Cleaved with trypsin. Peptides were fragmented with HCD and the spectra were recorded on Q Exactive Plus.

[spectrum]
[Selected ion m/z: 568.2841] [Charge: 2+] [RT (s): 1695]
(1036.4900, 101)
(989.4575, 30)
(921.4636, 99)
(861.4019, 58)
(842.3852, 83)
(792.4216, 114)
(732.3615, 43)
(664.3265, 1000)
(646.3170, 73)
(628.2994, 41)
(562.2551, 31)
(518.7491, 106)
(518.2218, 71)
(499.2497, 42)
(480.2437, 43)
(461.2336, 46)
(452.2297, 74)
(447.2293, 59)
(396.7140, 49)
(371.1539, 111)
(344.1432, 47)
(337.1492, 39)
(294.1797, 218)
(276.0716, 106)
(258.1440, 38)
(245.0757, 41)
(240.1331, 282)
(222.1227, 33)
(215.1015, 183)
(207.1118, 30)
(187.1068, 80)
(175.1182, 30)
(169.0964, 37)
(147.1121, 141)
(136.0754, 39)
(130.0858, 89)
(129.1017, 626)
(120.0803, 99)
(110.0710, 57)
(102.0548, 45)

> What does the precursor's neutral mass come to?
Subtract 1.00728 from the m/z and multiply the result by 2: 1134.554 Da.

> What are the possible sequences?
VDEKPSGEFK 0.99

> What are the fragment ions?
y1 = 147.1121; y2 = 294.1797; y4 = 480.2437; y6 = 664.3265; y7 = 792.4216; y7^2 = 396.7140; y8 = 921.4636; y8^2 = 461.2336; y9 = 1036.4900; y9^2 = 518.7491; b2 = 215.1015; b3 = 344.1432; b8 = 842.3852; b9 = 989.4575; y1-H2O = 129.1017; y1-NH3 = 130.0858; y6-H2O = 646.3170; y8-H2O^2 = 452.2297; a2 = 187.1068; EK-H2O internal = 240.1331; DE internal = 245.0757; EK internal = 258.1440; PSGE internal = 371.1539; PSGEF internal = 518.2218; imm(E) = 102.0548; imm(F) = 120.0803

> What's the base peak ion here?
m/z 664.3265 is due to y6, that is, the last 6 residues (PSGEFK), charge 1+.